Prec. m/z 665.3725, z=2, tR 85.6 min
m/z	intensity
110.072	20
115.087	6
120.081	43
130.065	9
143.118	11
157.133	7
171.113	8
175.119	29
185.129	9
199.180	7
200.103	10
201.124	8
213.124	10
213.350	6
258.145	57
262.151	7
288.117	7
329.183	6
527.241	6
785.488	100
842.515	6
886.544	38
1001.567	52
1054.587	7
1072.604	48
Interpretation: SGLADTPLSILSR
Probability: 99%
Modified residues: none | Theoretical neutral mass: 1328.7300 Da | Matched intensity: 76% | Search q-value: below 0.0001 | Order not shown by the fragments: S1-L3, P7-L11
Ions assigned: 143.12 (GL-28 internal), 157.13 (LA-28 internal), 171.11 (GL internal), 175.12 (y1), 185.13 (LA internal), 201.12 (LS internal), 258.15 (b3), 262.15 (y2), 329.18 (b4), 527.24 (b6-18), 785.49 (y7), 886.54 (y8), 1001.57 (y9), 1054.59 (y10-18), 1072.60 (y10)

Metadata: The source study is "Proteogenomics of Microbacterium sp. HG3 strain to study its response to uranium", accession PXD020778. Sampled organism(s): Microbacterium sp. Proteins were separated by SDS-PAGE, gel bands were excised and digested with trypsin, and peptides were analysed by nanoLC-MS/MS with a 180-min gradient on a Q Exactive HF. Experimental condition: strain: HG3. Digestion was done with trypsin. Mass spectrometer: Q Exactive HF.